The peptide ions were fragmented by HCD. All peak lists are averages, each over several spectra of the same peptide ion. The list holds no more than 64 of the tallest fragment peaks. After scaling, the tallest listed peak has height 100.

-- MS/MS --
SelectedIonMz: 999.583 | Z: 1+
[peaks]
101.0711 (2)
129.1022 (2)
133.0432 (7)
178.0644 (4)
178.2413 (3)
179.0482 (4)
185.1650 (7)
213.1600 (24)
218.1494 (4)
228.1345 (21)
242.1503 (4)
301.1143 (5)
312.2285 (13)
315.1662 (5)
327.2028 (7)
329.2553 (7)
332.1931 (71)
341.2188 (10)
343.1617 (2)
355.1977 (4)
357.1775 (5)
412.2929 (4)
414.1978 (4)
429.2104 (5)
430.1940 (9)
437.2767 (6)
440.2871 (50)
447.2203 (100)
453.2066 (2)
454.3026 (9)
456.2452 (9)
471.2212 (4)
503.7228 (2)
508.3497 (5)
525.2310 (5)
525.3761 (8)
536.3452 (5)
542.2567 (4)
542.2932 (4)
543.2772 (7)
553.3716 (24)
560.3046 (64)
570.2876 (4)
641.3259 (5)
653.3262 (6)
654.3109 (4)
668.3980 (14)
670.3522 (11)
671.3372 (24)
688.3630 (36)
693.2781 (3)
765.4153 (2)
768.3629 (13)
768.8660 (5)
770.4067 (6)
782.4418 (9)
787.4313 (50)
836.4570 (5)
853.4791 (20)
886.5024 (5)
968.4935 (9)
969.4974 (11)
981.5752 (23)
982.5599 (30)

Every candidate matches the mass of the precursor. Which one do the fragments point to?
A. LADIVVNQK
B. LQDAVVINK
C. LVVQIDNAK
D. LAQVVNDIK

Candidate C, LVVQIDNAK.

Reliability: 99%
Identified fragments:
y2+: 218.15
y3+: 332.19
y4+: 447.22
y5+: 560.30
y6+: 688.36
y7+: 787.43
y8+: 886.50
b2+: 213.16
b3+: 312.23
b4+: 440.29
b5+: 553.37
b6+: 668.40
b7+: 782.44
b8+: 853.48
y1-H2O+: 129.10
y4-H2O+: 429.21
y4-NH3+: 430.19
y5-H2O+: 542.29
y5-NH3+: 543.28
y6-H2O+: 670.35
y6-NH3+: 671.34
y7-NH3+: 770.41
b5-NH3+: 536.35
b7-NH3+: 765.42
b8-NH3+: 836.46
a2+: 185.17
a4+: 412.29
a5+: 525.38
precursor-H2O+: 981.58
precursor-NH3+: 982.56
int(VQ): 228.13
int(QI): 242.15
int(DNA): 301.11
int(VVQ): 327.20
int(VQI): 341.22
int(IDN): 343.16
int(QID): 357.18
int(IDNA): 414.20
int(VQID): 456.25
int(QIDN): 471.22
immonium Q: 101.07